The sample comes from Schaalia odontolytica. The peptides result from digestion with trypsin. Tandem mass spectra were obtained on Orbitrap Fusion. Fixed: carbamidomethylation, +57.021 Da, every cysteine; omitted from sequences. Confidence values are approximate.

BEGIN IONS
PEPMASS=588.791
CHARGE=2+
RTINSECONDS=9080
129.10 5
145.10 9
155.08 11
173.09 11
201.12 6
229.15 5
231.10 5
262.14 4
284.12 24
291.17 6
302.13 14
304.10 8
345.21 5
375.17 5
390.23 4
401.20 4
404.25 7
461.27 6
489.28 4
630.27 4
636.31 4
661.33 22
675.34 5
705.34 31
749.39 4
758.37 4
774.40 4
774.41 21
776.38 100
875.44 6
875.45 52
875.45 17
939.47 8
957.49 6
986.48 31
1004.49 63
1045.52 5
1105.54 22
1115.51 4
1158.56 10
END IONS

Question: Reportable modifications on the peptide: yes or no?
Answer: No reportable modification.

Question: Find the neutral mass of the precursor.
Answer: The neutral mass is 1175.567 Da, from (m/z − 1.00728) × 2.

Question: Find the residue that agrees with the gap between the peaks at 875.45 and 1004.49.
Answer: Observed 129.04, residue mass 129.04, matched to glutamate (E).

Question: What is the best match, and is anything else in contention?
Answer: ATEVADEAKDK
Chance of being right: 99%

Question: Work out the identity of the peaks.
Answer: y7 at 776.38 | y9 at 1004.49 | y8 at 875.45 | y9-H2O at 986.48 | y6 at 705.34 | b3-H2O at 284.12 | y10 at 1105.54 | b3 at 302.13 | b2 at 173.09 | b2-H2O at 155.08 | a2 at 145.10 | y4 at 461.27 | y1-H2O at 129.10 | internal TE at 231.10 | y7-H2O at 758.37 | y2 at 262.14 | y3 at 390.23 | b4 at 401.20

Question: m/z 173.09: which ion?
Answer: For m/z 173.09, the assignment is b2: the first 2 residues (AT), charge 1+.

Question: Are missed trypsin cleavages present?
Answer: Count: 1. Location: after K9.